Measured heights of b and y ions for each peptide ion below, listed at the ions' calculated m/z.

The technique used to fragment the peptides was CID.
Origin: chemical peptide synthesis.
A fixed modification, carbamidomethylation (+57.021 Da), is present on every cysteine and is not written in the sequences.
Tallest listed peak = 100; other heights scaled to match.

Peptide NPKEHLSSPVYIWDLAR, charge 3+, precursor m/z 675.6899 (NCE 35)
(212.103; 2) b2
(235.124; 3) b4²⁺
(246.156; 4) y2
(303.653; 3) b5²⁺
(330.677; 4) y5²⁺
(340.198; 2) b3
(359.240; 12) y3
(360.195; 11) b6²⁺
(387.219; 4) y6²⁺
(403.711; 5) b7²⁺
(447.227; 16) b8²⁺
(468.751; 9) y7²⁺
(469.241; 9) b4
(474.267; 26) y4
(495.754; 5) b9²⁺
(518.285; 8) y8²⁺
(545.288; 65) b10²⁺
(566.811; 64) y9²⁺
(606.299; 14) b5
(610.327; 35) y10²⁺
(626.820; 52) b11²⁺
(653.843; 46) y11²⁺
(660.346; 100) y5
(683.362; 12) b12²⁺
(710.385; 8) y12²⁺
(719.383; 14) b6
(773.430; 53) y6
(776.401; 29) b13²⁺
(778.915; 17) y13²⁺
(806.416; 19) b7
(833.915; 16) b14²⁺
(843.436; 10) y14²⁺
(890.457; 25) b15²⁺
(893.448; 34) b8
(907.483; 8) y15²⁺
(925.975; 19) b16²⁺
(936.494; 59) y7
(956.010; 4) y16²⁺
(990.500; 1) b9
(1035.562; 10) y8
(1089.569; 6) b10
(1132.615; 23) y9
(1219.647; 5) y10
(1252.632; 2) b11
(1306.679; 5) y11
(1365.716; 1) b12

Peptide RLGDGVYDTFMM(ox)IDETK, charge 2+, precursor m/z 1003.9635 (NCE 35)
(327.214; 3) b3
(377.203; 10) y3
(438.714; 2) b8²⁺
(442.241; 100) b4
(489.238; 3) b9²⁺
(492.230; 19) y4
(499.262; 4) b5
(515.733; 1) y8²⁺
(566.257; 2) y9²⁺
(598.331; 9) b6
(605.314; 10) y5
(628.292; 4) b11²⁺
(701.810; 6) b12²⁺
(705.302; 5) y11²⁺
(752.349; 5) y6
(758.352; 5) b13²⁺
(761.394; 16) b7
(783.347; 4) y13²⁺
(840.860; 8) y14²⁺
(869.371; 37) y15²⁺
(876.421; 98) b8
(883.390; 16) y7
(930.911; 10) b16²⁺
(977.469; 26) b9
(1030.458; 6) y8
(1124.537; 14) b10
(1131.506; 33) y9
(1246.533; 3) y10
(1255.578; 10) b11
(1402.613; 5) b12
(1409.596; 3) y11
(1508.665; 1) y12
(1515.697; 6) b13
(1565.686; 21) y13
(1630.724; 5) b14
(1737.735; 1) y15
(1759.767; 4) b15

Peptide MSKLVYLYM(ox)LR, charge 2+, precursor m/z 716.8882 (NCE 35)
(219.080; 1) b2
(280.167; 1) b5²⁺
(288.203; 2) y2
(347.175; 7) b3
(356.197; 1) y5²⁺
(418.241; 1) b7²⁺
(435.238; 6) y3
(460.259; 25) b4
(487.262; 1) y7²⁺
(499.773; 1) b8²⁺
(559.327; 36) b5
(573.290; 1) b9²⁺
(598.302; 30) y4
(607.852; 30) y9²⁺
(629.832; 1) b10²⁺
(651.368; 8) y10²⁺
(711.386; 6) y5
(722.391; 3) b6
(835.475; 19) b7
(874.449; 100) y6
(973.518; 65) y7
(998.538; 6) b8
(1086.602; 34) y8
(1145.573; 3) b9
(1214.697; 1) y9
(1258.657; 4) b10
(1301.729; 1) y10

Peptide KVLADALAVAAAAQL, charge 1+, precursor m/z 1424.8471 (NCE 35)
(412.292; 1) b4
(473.272; 1) y5
(527.319; 1) b5
(544.309; 1) y6
(598.356; 2) b6
(643.377; 1) y7
(711.440; 7) b7
(714.414; 1) y8
(782.477; 14) b8
(827.499; 1) y9
(881.545; 38) b9
(898.536; 2) y10
(952.583; 33) b10
(1013.563; 1) y11
(1023.620; 45) b11
(1084.600; 1) y12
(1094.657; 76) b12
(1165.694; 100) b13
(1197.684; 1) y13
(1293.753; 94) b14
(1296.752; 1) y14

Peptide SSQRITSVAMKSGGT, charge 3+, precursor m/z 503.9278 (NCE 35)
(175.071; 2) b2
(177.087; 1) y2
(225.121; 1) y5²⁺
(230.119; 1) b4²⁺
(234.108; 1) y3
(286.661; 1) b5²⁺
(290.642; 4) y6²⁺
(303.130; 3) b3
(321.140; 2) y4
(326.160; 16) y7²⁺
(337.185; 14) b6²⁺
(375.694; 10) y8²⁺
(380.701; 10) b7²⁺
(419.210; 6) y9²⁺
(430.235; 46) b8²⁺
(449.235; 21) y5
(459.231; 4) b4
(465.754; 100) b9²⁺
(469.734; 6) y10²⁺
(526.276; 1) y11²⁺
(531.274; 10) b10²⁺
(572.315; 5) b5
(580.276; 77) y6
(595.322; 9) b11²⁺
(604.327; 5) y12²⁺
(638.838; 3) b12²⁺
(651.313; 87) y7
(667.348; 3) b13²⁺
(668.356; 17) y13²⁺
(673.363; 11) b6
(695.859; 15) b14²⁺
(711.872; 1) y14²⁺
(750.381; 6) y8
(760.395; 11) b7
(837.413; 9) y9
(859.463; 14) b8
(930.500; 4) b9
(938.461; 1) y10
(1061.541; 1) b10

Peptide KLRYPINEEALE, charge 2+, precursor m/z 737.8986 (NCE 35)
(242.186; 1) b2
(261.145; 3) y2
(332.182; 1) y3
(386.247; 1) b6²⁺
(398.287; 3) b3
(443.269; 1) b7²⁺
(461.224; 2) y4
(507.790; 4) b8²⁺
(561.351; 6) b4
(572.311; 10) b9²⁺
(590.267; 3) y5
(607.830; 55) b10²⁺
(617.309; 1) y10²⁺
(658.404; 1) b5
(664.372; 100) b11²⁺
(673.851; 4) y11²⁺
(704.310; 1) y6
(771.488; 10) b6
(817.394; 1) y7
(885.531; 7) b7
(914.447; 4) y8
(1014.573; 7) b8
(1077.510; 3) y9
(1143.616; 6) b9
(1214.653; 9) b10
(1233.611; 3) y10
(1327.737; 1) b11
(1346.695; 3) y11

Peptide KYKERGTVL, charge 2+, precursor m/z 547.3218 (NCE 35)
(231.170; 3) y2
(275.155; 6) b4²⁺
(292.166; 12) b2
(353.206; 1) b5²⁺
(381.716; 1) b6²⁺
(389.239; 1) y4
(401.743; 7) y7²⁺
(420.261; 4) b3
(432.240; 10) b7²⁺
(481.775; 100) b8²⁺
(483.274; 53) y8²⁺
(545.341; 1) y5
(674.383; 26) y6
(705.404; 5) b5
(762.426; 2) b6
(802.478; 66) y7
(863.473; 2) b7
(962.542; 2) b8
(965.541; 67) y8

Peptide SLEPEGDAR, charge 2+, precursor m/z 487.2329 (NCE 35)
(175.119; 1) y1
(201.123; 28) b2
(246.156; 5) y2
(274.127; 1) y5²⁺
(322.654; 10) y6²⁺
(330.166; 39) b3
(361.183; 1) y3
(387.175; 20) y7²⁺
(418.204; 4) y4
(427.219; 1) b4
(547.247; 1) y5
(556.261; 1) b5
(613.283; 1) b6
(644.300; 100) y6
(728.310; 1) b7
(773.342; 18) y7
(799.347; 1) b8